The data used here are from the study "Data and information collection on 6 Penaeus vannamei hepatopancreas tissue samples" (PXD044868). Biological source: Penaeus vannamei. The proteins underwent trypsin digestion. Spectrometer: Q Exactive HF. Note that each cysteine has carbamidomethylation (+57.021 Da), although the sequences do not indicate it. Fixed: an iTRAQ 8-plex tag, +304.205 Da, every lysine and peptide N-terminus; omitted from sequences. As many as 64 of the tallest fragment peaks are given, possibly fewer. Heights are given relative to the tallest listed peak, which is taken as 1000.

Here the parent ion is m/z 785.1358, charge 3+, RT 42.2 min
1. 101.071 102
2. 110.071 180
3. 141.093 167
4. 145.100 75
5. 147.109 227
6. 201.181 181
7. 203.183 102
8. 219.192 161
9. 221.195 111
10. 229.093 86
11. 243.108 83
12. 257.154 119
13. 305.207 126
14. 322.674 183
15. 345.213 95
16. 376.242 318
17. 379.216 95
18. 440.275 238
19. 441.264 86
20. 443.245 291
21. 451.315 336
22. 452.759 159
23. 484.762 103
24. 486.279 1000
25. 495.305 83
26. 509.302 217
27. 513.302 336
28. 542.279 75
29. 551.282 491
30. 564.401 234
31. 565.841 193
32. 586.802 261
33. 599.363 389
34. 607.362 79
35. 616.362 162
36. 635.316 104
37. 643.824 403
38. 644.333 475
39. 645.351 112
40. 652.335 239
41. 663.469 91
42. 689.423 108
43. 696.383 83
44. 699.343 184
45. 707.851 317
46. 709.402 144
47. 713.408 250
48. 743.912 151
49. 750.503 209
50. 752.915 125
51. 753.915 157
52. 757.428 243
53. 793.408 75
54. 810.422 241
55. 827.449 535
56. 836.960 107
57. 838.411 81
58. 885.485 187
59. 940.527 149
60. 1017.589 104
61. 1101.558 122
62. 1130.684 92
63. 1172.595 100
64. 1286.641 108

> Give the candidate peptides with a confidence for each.
RIDQSILTGESVSVIK (0.99)

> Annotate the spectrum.
451.32 is y1, 564.40 is y2, 509.30 is b6(2+), 750.50 is y4, 565.84 is b7(2+), 616.36 is b8(2+), 452.76 is b5(2+), 743.91 is b11-H2O(2+), 709.40 is b10(2+), 752.92 is b11(2+), 689.42 is b3, 836.96 is b13-H2O(2+), 1017.59 is b6, 101.07 is Q immonium, 345.21 is b3(2+), 1130.68 is b7, 663.47 is y3, 607.36 is b8-H2O(2+)

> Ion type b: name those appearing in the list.
b3, b5, b6, b7, b8, b10 and b11.

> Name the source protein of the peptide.
Calcium-transporting ATPase (U5HSJ7), residues 174 to 189; number of other genes with the same peptide: 2.

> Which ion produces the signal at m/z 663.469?
The peak at m/z 663.469 is the ion y3, which here means the last 3 residues (VIK), charge 1+.